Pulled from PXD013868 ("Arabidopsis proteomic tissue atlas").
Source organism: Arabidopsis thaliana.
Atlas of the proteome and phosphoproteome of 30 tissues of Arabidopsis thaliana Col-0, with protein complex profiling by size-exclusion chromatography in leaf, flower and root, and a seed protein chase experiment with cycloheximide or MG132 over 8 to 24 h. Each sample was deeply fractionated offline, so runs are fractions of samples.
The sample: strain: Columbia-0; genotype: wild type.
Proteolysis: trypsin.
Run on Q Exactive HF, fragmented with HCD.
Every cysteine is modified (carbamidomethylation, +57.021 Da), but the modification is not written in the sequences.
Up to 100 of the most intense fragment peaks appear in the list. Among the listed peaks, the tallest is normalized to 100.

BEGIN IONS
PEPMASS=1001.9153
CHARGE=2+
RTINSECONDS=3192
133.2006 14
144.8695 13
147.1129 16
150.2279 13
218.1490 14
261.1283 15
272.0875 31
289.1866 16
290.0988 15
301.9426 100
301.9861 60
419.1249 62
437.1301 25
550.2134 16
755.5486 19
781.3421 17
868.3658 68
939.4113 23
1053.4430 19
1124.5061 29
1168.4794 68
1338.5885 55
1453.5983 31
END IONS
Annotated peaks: 147.1129 (y1) | 218.1490 (y2) | 261.1283 (internal M[+15.9949]L) | 272.0875 (b3-H2O) | 289.1866 (y3) | 290.0988 (b3) | 419.1249 (b4-H2O) | 437.1301 (b4) | 550.2134 (b5) | 781.3421 (y7) | 868.3658 (y8) | 939.4113 (y9) | 1053.4430 (y10) | 1168.4794 (y11) | 1338.5885 (y13) | 1453.5983 (y14)
Call: DSSM[+15.9949]LDGLDNASSEM[+15.9949]EAAK - very high, 99%
PTMs: oxidation on M4 and oxidation on M15
Monoisotopic mass: 2001.8143 Da
Bonds covered: 12 of 18
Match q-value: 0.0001